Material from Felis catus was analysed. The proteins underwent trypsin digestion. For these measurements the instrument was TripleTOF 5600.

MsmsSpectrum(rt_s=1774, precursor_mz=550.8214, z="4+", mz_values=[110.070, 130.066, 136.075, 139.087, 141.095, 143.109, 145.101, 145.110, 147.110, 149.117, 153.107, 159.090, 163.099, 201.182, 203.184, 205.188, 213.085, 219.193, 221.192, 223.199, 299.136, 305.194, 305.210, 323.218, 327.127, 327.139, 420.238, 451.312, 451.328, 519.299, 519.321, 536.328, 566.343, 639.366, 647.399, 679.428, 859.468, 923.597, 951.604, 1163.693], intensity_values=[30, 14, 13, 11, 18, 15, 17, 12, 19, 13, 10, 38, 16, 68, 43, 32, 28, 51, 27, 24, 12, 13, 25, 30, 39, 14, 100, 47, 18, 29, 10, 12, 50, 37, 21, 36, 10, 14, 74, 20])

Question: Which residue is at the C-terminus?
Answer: Lysine [K].

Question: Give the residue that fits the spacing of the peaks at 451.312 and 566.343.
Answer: The spacing comes out at 115.031. That corresponds to aspartate (D), residue mass 115.027.

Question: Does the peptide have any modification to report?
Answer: Yes, the peptide carries an iTRAQ 8-plex tag on the N-terminus, an iTRAQ 8-plex tag on K3 and an iTRAQ 8-plex tag on K11.

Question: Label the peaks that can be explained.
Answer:
- y1, 451.312
- y2, 566.343
- y3, 679.428
- b1, 420.238
- b3, 951.604
- b5, 1163.693
- b6++, 639.366
- int PDN, 327.127
- cleaved tag, 305.210

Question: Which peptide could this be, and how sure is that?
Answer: [+304.2054]-DVK[+304.2054]PDNMLLDK[+304.2054]
Confidence: firm, 99%